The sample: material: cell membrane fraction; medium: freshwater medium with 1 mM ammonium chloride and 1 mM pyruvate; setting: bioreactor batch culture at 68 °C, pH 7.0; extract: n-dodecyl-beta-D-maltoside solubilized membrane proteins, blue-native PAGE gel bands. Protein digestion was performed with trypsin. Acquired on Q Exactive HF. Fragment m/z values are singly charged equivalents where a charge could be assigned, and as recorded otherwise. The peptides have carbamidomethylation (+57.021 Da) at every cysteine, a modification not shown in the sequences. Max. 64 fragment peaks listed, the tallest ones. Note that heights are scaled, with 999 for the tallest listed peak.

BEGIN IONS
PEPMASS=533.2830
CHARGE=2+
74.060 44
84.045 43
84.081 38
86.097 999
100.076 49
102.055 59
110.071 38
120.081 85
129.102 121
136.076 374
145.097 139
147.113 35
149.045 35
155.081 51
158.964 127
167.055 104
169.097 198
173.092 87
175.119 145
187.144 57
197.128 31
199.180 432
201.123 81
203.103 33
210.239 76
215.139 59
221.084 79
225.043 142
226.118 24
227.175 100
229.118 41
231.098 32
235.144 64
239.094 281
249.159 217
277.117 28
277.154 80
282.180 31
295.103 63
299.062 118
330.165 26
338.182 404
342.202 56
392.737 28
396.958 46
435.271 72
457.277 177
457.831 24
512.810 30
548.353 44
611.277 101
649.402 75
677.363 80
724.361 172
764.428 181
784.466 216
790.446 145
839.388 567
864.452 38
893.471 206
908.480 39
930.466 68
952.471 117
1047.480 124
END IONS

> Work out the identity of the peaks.
175.12	y1 +R
338.18	y2 +Y
611.28	y5 +SAD
724.36	y6 +L
839.39	y7 +D
952.47	y8 +I
227.18	b2 +II
342.20	b3 +D
199.18	a2
201.12	internal LS
229.12	internal ID
86.10	immonium L/I
136.08	immonium Y

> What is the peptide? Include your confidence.
IIDLSADYR (99%)

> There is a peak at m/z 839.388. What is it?
The m/z 839.388 peak is y7, meaning the last 7 residues (DLSADYR), charge 1+.

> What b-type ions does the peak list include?
b2 and b3.